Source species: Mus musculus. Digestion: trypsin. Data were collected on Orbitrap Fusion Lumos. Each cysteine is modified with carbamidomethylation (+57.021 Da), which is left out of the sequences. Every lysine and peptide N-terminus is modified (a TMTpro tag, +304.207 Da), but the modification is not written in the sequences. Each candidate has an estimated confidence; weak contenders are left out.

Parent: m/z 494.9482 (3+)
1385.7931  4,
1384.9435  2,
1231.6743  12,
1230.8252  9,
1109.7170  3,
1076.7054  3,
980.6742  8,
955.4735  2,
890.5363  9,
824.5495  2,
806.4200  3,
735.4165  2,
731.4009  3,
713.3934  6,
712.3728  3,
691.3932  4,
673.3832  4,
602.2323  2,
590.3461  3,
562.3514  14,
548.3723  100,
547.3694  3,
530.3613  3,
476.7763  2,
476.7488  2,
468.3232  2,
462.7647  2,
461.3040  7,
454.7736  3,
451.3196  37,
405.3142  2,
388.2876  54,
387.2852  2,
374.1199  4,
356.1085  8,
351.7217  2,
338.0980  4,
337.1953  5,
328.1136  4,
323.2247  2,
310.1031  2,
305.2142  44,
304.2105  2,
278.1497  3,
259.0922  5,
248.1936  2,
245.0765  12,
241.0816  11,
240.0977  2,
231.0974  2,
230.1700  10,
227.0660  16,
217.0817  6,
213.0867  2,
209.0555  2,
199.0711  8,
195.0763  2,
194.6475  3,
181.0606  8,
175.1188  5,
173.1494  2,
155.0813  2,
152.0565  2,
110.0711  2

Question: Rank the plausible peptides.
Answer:
- STPSEEPK: 0.95

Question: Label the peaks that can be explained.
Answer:
mz,ion
305.2142,tag ion
451.3196,y1
530.3613,y2-18
548.3723,y2
562.3514,a3
590.3461,b3
806.4200,b5

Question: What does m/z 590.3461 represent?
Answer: mz=590.3461; ion=b3; description=the first 3 residues (STP), charge 1+